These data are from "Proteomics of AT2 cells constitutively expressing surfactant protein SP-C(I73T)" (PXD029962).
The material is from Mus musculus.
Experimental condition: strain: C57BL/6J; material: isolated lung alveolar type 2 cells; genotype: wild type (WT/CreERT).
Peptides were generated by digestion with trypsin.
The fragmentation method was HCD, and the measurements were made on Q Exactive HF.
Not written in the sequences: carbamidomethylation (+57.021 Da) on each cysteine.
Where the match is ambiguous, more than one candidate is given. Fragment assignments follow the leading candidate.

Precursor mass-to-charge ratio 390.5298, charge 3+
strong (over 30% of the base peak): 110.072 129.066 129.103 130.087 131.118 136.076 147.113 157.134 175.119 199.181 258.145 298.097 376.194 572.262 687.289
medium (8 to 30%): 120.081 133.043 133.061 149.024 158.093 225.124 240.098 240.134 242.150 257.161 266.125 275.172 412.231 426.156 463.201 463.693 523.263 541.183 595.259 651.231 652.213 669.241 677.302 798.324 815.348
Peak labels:
y1	147.113
y2	275.172
y3	412.231
y4	572.262
y5	687.289
y6	815.348
y1-H2O	129.103
y1-NH3	130.087
y2-H2O	257.161
y2-NH3	258.145
y6-NH3	798.324
y7-H2O(2+)	463.201
y7-NH3(2+)	463.693
a2	199.181
int. LQ	242.150
int. HQ	266.125
int. CH	298.097
int. CHQ	426.156
int. QDCH	541.183
immonium H	110.072
immonium C(cam)	133.043
Interpretation: LLQQDCHQK
Reliability: very high
Modified residues: only the fixed ones
Theoretical neutral mass: 1168.5659 Da
Neutral mass: 1168.568 Da
Termini: one end was not made by the enzyme
Stretches of unproven order: L1-Q3